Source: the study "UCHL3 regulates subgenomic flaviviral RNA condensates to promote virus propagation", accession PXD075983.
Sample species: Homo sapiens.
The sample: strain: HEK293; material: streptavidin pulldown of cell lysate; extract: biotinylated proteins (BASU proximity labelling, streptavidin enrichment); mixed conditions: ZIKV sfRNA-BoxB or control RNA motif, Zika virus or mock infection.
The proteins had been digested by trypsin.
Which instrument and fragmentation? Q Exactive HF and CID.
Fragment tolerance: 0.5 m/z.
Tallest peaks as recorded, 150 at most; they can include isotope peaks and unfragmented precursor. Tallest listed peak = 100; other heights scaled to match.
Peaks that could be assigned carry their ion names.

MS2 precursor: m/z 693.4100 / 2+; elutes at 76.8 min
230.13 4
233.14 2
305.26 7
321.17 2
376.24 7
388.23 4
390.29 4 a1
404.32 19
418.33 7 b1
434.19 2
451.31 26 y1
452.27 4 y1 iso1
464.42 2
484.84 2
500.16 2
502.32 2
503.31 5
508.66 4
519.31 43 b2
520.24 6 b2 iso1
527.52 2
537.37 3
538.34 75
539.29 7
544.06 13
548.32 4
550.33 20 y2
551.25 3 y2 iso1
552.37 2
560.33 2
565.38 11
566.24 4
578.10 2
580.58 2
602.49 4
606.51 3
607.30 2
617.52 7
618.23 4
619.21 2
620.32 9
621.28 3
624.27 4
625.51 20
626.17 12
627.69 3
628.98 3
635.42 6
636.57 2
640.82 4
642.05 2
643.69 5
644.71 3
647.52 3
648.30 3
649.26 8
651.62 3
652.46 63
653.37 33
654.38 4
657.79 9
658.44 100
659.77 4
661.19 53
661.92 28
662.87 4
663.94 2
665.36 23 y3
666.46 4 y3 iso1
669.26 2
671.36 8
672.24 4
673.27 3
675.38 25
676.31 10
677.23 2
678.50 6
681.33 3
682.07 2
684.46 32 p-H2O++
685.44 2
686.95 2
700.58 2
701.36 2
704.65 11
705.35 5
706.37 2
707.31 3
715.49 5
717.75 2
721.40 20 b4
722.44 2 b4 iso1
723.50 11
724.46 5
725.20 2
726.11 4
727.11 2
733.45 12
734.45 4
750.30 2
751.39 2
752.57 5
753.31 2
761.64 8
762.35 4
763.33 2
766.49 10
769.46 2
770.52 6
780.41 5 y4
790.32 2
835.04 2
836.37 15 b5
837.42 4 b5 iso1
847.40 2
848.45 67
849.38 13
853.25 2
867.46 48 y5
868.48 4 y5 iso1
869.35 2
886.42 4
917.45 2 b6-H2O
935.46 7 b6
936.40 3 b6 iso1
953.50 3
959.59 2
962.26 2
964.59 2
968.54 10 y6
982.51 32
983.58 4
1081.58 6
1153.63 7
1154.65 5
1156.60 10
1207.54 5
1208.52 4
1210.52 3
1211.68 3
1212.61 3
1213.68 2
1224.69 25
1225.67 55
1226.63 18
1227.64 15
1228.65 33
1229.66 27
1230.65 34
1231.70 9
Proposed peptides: {"[+304.2071]-LTSDDVK[+304.2071]": "75%"}
Measured neutral mass: 1384.805 Da